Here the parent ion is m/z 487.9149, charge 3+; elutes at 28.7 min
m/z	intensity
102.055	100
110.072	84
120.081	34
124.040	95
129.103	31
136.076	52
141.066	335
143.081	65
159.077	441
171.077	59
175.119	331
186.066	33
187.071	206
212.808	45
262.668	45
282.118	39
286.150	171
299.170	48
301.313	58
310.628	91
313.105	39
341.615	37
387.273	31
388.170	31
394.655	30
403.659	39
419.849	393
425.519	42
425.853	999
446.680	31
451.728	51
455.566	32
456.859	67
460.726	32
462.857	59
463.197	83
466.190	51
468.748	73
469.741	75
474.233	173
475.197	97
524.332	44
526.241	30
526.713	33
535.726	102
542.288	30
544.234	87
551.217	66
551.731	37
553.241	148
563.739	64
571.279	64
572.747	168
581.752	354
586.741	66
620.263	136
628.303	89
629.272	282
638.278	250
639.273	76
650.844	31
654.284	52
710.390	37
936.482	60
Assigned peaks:
175.119 y1
387.273 y3
524.332 y4
262.668 y4^2
710.390 y6
936.482 y8
468.748 y8^2
542.288 y9^2
455.566 y12^3
526.241 b5
102.055 imm E
110.072 imm H
120.081 imm F
Candidate peptides:
1) PGSHFPEGEHVIR | 0.60
Precursor neutral mass: 1460.723 Da

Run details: In terms of species, the sample is from Homo sapiens. Recorded for this sample: material: articular cartilage; clinical group: normal (Collins grade 0-1); treatment: no treatment; time: 21 days culture; medium: low-glucose phenol red-free DMEM. Enzyme: trypsin. The mass spectrometer used was Q Exactive HF-X, with HCD as the fragmentation method.